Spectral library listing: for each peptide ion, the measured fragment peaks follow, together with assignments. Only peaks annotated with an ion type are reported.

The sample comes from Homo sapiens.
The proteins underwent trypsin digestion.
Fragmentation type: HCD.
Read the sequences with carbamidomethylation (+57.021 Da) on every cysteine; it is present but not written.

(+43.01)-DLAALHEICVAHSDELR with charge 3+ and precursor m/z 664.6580
110.0715	999 <immonium H>
272.1237	518 <b(2)>
343.1607	515 <b(3)>
288.2026	332 <y(2)>
175.1188	281 <y(1)>
619.3032	270 <y(5)>
267.1083	232 <HE internal>
756.3614	216 <y(6)>
380.1919	204 <LHE internal>
827.3985	204 <y(7)>
417.2454	189 <y(3)>
414.1987	163 <b(4)>
251.1499	150 <LH internal>
1086.4998	146 <y(9)>
133.0429	134 <immonium C(cam)>
1199.5813	134 <y(10)>
733.3438	111 <y(12)++>
239.1134	95 <HE-CO internal>
249.0976	94 <HE-H2O internal>
362.1810	93 <LHE-H2O internal>
322.1865	90 <ALH internal>
926.4688	80 <y(8)>
451.2298	75 <ALHE internal>
378.6856	73 <y(6)++>
131.0452	68 <a(1)>
159.0398	68 <b(1)>
157.1332	60 <LA-CO internal>
1328.6158	59 <y(11)>
793.3790	59 <b(7)>
185.1284	59 <LA internal>
244.1286	55 <a(2)>
369.6795	53 <y(6)-H2O++>
532.2719	50 <y(4)>
158.0921	49 <y(1)-NH3>
209.1032	43 <AH internal>
601.2963	42 <y(5)-H2O>
315.1656	42 <a(3)>
256.1649	41 <LAA internal>
739.3363	38 <y(6)-NH3>
543.7524	38 <y(9)++>
225.0981	36 <HS internal>
332.1090	22 <SDE internal>
724.3388	22 <y(12)-H2O++>
223.1550	22 <LH-CO internal>
600.2917	21 <y(10)++>
469.1675	21 <HSDE internal>
906.4686	20 <b(8)>
789.8850	20 <y(13)++>
550.6056	17 <y(14)+++>
181.1079	17 <AH-CO internal>
738.3458	16 <y(6)-H2O>
399.2342	16 <y(3)-H2O>
385.1535	16 <EIC-H2O internal>
271.1754	16 <y(2)-NH3>
403.1650	15 <EIC internal>
ID confidence: 99%